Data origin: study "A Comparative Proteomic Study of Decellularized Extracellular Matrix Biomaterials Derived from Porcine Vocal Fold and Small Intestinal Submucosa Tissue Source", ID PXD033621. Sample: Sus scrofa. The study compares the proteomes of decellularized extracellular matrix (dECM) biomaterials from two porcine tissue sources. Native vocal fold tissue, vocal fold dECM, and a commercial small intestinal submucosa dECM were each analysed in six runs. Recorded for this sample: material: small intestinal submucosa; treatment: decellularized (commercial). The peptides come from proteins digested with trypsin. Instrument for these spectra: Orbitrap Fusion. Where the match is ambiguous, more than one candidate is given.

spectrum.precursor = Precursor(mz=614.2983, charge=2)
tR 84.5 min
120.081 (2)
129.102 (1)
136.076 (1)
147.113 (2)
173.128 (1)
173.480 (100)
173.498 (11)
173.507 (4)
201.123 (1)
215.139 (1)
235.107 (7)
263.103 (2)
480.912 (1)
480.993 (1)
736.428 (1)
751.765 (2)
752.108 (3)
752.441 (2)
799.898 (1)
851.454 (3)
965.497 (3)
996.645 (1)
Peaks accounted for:
ion	m/z
y1	147.113
y6	736.428
y7	851.454
y8	965.497
b2	263.103
y1-H2O	129.102
a2	235.107
imm. F	120.081
Sequences that fit:
  DFNDFEITVK (90%)
Modifications: none
Calculated mass: 1226.5819 Da
Error: +0.1 ppm
Intensity explained: 14%
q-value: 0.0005
Precursor neutral mass: 1226.582 Da